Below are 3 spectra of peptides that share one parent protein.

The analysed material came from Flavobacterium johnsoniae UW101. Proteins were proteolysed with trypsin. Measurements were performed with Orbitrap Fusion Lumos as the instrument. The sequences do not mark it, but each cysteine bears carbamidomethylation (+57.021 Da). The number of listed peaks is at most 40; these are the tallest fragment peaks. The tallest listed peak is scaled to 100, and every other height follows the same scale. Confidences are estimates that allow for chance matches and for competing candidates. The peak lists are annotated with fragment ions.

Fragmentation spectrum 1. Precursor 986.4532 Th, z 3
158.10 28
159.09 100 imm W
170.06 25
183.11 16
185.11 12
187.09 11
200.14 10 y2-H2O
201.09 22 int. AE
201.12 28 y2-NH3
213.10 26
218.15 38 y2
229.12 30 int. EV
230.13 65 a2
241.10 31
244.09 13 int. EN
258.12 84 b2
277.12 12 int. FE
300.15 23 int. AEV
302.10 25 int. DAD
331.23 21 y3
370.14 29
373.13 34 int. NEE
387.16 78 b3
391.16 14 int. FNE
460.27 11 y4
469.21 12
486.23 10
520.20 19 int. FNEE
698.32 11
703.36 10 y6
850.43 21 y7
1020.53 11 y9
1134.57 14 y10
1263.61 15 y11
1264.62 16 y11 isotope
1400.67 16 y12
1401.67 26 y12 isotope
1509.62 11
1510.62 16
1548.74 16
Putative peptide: WAEVLDADAFEYFHENGIFNEEIAK
Reliability: 0.99

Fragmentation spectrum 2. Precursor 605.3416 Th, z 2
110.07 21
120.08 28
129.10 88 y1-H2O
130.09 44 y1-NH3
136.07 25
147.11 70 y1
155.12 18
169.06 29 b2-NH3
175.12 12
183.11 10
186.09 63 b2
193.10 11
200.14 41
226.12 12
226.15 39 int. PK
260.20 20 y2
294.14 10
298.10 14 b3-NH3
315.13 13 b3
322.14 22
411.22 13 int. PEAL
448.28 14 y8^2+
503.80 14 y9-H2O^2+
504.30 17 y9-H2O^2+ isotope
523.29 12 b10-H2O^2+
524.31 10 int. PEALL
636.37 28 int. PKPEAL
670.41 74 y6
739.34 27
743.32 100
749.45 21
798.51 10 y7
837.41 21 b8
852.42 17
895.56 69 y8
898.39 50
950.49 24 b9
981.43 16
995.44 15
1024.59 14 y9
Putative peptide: GQEPKPEALLK
Reliability: 0.99

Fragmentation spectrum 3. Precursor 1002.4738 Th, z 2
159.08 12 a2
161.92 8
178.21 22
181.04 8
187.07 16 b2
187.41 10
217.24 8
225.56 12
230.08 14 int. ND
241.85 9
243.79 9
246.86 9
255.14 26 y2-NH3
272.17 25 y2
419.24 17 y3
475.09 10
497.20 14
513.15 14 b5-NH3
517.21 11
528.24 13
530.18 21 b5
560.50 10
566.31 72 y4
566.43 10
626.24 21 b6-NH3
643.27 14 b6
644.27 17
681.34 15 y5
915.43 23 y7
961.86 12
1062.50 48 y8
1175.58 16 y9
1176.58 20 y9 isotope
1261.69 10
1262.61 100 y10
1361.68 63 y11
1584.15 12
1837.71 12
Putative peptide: DANDNLVSIFYADFFPR
Reliability: 0.99

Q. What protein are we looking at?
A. Peptidase family M3 Oligopeptidase A (Fjoh_0429, A5FMU9).

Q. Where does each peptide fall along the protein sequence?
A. DANDNLVSIFYADFFPR (397-413), WAEVLDADAFEYFHENGIFNEEIAK (612-636), GQEPKPEALLK (660-670).

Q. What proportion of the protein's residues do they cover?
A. Residue count: 53 covered of 675 total (8%).